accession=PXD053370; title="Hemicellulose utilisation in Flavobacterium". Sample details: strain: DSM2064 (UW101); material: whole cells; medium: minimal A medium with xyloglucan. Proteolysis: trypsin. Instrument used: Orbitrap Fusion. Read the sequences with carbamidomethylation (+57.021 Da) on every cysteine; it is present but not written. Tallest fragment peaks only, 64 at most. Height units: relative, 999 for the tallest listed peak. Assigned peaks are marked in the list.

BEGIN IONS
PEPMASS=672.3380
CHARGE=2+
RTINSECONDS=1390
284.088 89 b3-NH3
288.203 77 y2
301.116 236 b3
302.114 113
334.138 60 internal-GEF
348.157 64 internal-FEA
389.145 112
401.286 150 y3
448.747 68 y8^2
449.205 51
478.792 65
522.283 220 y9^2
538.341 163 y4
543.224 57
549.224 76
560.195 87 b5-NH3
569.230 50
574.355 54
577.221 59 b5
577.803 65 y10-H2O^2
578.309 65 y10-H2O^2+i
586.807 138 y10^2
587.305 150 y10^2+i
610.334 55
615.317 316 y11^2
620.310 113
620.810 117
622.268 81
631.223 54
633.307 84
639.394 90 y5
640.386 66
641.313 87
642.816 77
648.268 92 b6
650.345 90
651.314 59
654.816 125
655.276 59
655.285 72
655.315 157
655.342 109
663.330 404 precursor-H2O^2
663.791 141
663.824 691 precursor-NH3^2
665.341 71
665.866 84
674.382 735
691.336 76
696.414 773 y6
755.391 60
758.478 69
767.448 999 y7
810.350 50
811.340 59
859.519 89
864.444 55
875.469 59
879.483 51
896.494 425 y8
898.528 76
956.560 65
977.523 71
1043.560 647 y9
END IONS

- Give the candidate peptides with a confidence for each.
  NGEFEAGTHILR, 99%

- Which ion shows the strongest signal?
  At m/z 767.448: y7, corresponding to the last 7 residues (AGTHILR), charge 1+.

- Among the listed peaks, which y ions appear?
  y2, y3, y4, y5, y6, y7, y8, y9, y10 and y11.

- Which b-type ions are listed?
  b3, b5 and b6.